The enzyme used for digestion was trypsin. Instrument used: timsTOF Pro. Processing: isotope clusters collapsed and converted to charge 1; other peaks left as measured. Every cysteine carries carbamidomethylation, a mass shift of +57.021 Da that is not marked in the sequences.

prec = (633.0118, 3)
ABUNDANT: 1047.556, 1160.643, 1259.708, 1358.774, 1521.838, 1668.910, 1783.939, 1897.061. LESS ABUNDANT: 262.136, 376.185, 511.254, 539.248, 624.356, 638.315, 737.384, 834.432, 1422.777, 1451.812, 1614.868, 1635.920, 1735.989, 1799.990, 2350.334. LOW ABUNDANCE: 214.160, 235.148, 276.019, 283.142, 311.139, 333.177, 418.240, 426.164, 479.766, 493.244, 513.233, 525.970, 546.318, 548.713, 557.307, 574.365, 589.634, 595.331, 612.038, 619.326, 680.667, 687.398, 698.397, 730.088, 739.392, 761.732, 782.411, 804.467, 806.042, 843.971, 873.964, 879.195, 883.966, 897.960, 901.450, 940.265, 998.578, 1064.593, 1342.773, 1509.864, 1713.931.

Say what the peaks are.
- 262.136: y2
- 283.142: internal FY-CO
- 311.139: internal FY
- 333.177: y3
- 376.185: b3
- 426.164: internal DFY
- 511.254: a4
- 539.248: b4
- 638.315: b5
- 737.384: b6
- 834.432: y8
- 883.966: y16-NH3++
- 1047.556: y10
- 1160.643: b10
- 1259.708: y12
- 1358.774: y13
- 1521.838: y14
- 1668.910: y15
- 1783.939: y16

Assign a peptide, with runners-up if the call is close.
LDFYVVLGRPGFSIADK
Posterior probability: 0.99
Alternative assignments: none in contention

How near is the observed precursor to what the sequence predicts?
Expected m/z 633.0121; deviation -0.5 ppm.